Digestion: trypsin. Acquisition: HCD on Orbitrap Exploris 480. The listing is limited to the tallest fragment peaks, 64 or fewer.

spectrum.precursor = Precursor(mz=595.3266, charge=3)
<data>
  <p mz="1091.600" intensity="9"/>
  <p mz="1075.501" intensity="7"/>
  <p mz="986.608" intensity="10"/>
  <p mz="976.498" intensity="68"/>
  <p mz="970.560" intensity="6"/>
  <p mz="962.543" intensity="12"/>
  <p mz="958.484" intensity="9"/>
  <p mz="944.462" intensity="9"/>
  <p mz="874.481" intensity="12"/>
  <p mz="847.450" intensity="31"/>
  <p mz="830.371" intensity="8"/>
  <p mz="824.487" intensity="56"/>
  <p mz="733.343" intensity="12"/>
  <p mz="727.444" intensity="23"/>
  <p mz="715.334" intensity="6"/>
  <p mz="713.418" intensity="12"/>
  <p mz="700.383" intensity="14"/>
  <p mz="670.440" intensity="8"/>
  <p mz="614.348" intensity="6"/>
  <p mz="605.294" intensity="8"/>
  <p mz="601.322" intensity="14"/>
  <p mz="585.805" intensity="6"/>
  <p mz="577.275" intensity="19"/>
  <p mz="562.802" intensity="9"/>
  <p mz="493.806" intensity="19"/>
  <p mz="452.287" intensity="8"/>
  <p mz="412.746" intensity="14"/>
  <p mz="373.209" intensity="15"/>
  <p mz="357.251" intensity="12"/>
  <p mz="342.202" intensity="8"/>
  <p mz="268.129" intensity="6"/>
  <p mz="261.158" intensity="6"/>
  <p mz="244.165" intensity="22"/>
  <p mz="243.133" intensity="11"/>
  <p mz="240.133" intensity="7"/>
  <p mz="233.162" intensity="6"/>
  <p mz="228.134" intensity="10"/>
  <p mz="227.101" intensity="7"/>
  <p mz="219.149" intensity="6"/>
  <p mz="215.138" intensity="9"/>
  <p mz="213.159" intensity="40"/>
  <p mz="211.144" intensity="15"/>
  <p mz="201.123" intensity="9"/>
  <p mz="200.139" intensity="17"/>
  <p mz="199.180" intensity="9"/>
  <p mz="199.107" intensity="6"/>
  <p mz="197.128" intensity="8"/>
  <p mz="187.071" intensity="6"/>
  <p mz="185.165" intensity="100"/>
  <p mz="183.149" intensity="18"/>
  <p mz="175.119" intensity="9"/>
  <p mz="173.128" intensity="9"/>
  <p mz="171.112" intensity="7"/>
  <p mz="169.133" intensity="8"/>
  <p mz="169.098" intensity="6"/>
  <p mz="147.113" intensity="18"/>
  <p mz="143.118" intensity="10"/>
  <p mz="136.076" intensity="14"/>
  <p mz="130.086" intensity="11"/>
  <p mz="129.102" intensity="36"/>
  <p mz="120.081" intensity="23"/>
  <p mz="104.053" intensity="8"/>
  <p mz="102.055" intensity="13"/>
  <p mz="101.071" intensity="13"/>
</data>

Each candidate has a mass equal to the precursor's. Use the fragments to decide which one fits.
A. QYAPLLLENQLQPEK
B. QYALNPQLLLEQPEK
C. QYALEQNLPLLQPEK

Option: C; peptide: QYALEQNLPLLQPEK. Matches among the b and y ions: 3 for A, 2 for B and 8 for C.

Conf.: 99%
Peak identities: 147.113 is y1, 373.209 is y3, 614.348 is y5, 727.444 is y6, 824.487 is y7, 412.746 is y7(2+), 605.294 is b5, 733.343 is b6, 129.102 is y1-H2O, 130.086 is y1-NH3, 715.334 is b6-H2O, 830.371 is b7-NH3, 101.071 is a1, 452.287 is PLLQ internal, 102.055 is immonium E, 136.076 is immonium Y
Probable second peptide in the scan: VIEFVDELPK, charge 2, m/z 594.83; its peaks: 213.159 is b2, 244.165 is y2, 342.202 is b3, 357.251 is y3, 601.322 is y5, 700.383 is y6, 847.450 is y7, 976.498 is y8